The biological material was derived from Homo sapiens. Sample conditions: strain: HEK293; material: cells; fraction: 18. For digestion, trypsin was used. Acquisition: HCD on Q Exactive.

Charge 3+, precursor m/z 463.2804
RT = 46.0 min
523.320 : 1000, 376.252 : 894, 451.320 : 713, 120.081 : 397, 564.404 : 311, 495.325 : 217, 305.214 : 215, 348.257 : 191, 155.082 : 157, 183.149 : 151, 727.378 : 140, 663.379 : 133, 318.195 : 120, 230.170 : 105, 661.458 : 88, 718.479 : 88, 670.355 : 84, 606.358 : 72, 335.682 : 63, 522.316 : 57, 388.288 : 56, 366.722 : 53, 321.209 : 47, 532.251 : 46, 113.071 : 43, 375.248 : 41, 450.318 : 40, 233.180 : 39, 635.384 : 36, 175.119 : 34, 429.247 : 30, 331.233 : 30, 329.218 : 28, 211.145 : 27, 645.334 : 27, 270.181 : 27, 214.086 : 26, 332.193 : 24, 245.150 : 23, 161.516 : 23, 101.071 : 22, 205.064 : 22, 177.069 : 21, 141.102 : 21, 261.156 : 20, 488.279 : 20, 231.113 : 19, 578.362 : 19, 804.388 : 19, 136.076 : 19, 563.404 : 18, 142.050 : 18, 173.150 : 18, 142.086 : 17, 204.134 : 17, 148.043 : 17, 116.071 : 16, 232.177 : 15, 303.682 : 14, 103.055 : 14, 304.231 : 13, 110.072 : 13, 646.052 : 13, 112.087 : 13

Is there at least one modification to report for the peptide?
Yes, namely a TMTpro tag on the N-terminus, oxidation on M3 and a TMTpro tag on K7.

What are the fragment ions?
120.081 [immonium F], 155.082 [int. GP], 177.069 [int. M(ox)G-CO], 183.149 [int. PL-CO], 205.064 [int. M(ox)G], 211.145 [int. PL], 305.214 [intact tag], 331.233 [y3++], 348.257 [a1], 376.252 [b1], 451.320 [y1], 495.325 [a2], 523.320 [b2], 564.404 [y2], 606.358 [b3-CH4SO], 661.458 [y3], 663.379 [b4-CH4SO], 670.355 [b3], 718.479 [y4], 727.378 [b4]

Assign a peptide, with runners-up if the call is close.
(tmtpro)-AFM(ox)GPLK(tmtpro) [very strong]

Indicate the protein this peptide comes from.
Large ribosomal subunit protein uL3 (RPL3, P39023), residues 387 to 393.

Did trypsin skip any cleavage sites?
Zero missed sites.

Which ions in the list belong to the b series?
b1, b2, b3 and b4.

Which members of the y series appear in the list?
y1, y2, y3 and y4.